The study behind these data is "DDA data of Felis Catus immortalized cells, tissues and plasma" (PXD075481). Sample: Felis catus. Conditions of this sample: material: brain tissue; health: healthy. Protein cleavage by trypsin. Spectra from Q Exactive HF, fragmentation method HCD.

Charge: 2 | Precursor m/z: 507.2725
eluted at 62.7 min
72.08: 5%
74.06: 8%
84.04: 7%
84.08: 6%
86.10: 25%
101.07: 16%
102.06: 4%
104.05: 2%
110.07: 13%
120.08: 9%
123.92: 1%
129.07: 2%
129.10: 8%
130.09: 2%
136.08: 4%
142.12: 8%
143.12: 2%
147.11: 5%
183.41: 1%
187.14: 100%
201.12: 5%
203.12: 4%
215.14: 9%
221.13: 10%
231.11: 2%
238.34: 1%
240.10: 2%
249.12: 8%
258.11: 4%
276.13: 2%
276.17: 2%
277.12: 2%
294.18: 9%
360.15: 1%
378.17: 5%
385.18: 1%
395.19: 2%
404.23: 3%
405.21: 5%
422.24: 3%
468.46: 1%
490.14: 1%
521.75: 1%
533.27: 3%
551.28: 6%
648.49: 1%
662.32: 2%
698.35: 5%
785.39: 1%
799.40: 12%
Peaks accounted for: a2+ 187.14; L/I immonium 86.10; Q immonium 101.07; y6+ 799.40; internal TF-CO 221.13; b2+ 215.14; F immonium 120.08; y2+ 294.18; internal TF 249.12; a1+ 74.06; y1-H2O+ 129.10; E-H2O immonium 84.04; K-NH3 immonium 84.08; y4+ 551.28; y5+ 698.35; y3-NH3+ 405.21; y1+ 147.11; internal TFE 378.17; E immonium 102.06; internal EQ 258.11; y3-H2O+ 404.23; y3+ 422.24; y4-H2O+ 533.27; internal EQ-H2O 240.10; y1-NH3+ 130.09; internal TF-H2O 231.11; internal FE 277.12; internal QF 276.13; internal TFE-H2O 360.15
Shortlist:
1. TITFEQFK 99%
Elemental formula: C48H72N10O14
Monoisotopic mass: 1012.5229 Da
Mass error: +7.4 ppm
Intensity explained: 82%
Backbone bonds with an ion: 6 of 7
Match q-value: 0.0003
Protein match: Tubulin polymerization promoting protein (TPPP, A0ABI7VPM0)
Taxon: Felis catus
Neutral mass: 1012.530 Da
Order not fixed by the main ion series: T1-I2